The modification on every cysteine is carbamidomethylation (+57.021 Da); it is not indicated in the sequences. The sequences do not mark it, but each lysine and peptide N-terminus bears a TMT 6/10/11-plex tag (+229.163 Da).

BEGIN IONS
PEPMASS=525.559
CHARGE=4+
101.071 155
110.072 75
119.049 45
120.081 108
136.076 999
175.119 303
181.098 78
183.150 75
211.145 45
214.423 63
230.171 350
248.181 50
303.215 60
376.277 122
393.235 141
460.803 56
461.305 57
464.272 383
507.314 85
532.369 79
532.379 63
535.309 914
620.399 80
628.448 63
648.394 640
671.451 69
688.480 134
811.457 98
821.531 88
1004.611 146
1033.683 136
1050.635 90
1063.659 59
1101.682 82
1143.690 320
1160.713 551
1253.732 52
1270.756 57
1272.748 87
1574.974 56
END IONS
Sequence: YAALYQPLFDKRR
Reliability: 99%
Modifications: only the fixed ones | Elemental formula: C93[13C]8H157N23[15N]2O23 | Theoretical neutral mass: 2098.2093 Da | Explained intensity: 78% | Backbone bonds with an ion: 9 of 12 | From protein: Nucleosome assembly protein 1-like 4 (NAP1L4, Q99733) | Position in protein: 95-107 | Neutral mass: 2098.207 Da
Annotated peaks: 101.07 imm Q; 120.08 imm F; 136.08 imm Y; 175.12 y1; 183.15 internal PL-CO; 211.15 internal PL; 230.17 cleaved tag; 393.24 b1; 464.27 b2; 507.31 a3; 535.31 b3; 620.40 a4; 648.39 b4; 671.45 y3-NH3; 688.48 y3; 811.46 b5; 1063.66 y6; 1143.69 y7-NH3; 1160.71 y7; 1270.76 y8-H2O

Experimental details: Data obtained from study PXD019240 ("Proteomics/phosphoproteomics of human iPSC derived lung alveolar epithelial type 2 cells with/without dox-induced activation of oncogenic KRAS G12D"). The sample under study is from Homo sapiens. Protease used: trypsin. The instrument was Q Exactive HF-X. Note that fragments of known charge are reported as if singly charged.